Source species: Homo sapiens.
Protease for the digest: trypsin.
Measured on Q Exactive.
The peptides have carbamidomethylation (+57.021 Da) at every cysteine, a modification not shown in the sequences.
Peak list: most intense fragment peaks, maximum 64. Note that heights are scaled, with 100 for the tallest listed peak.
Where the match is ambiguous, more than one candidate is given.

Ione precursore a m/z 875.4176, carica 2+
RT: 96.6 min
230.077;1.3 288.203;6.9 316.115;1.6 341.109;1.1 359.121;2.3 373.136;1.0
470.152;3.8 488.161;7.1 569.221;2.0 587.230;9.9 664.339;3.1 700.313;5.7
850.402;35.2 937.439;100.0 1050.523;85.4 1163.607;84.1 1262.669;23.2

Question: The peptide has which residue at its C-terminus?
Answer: Arginine, i.e. R.

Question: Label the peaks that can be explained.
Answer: y8 = 937.44, y9 = 1050.52, y10 = 1163.61, y7 = 850.40, y11 = 1262.67, b6 = 587.23, b5 = 488.16, y2 = 288.20, b7 = 700.31, b5-H2O = 470.15, y5 = 664.34, b4 = 359.12, b6-H2O = 569.22, internal-GEE = 316.12, b3 = 230.08, b4-H2O = 341.11, internal-GGEE = 373.14

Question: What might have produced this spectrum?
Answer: DGGEEVLISGEFNDLR [near certain, 99%]

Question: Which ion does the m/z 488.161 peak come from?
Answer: The ion observed at m/z 488.161 is b5. It represents the first 5 residues (DGGEE), charge 1+.

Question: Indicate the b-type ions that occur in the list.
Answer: b3, b4, b5, b6 and b7.

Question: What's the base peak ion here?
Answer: m/z 937.439 is assigned as y8, that is, the last 8 residues (SGEFNDLR), charge 1+.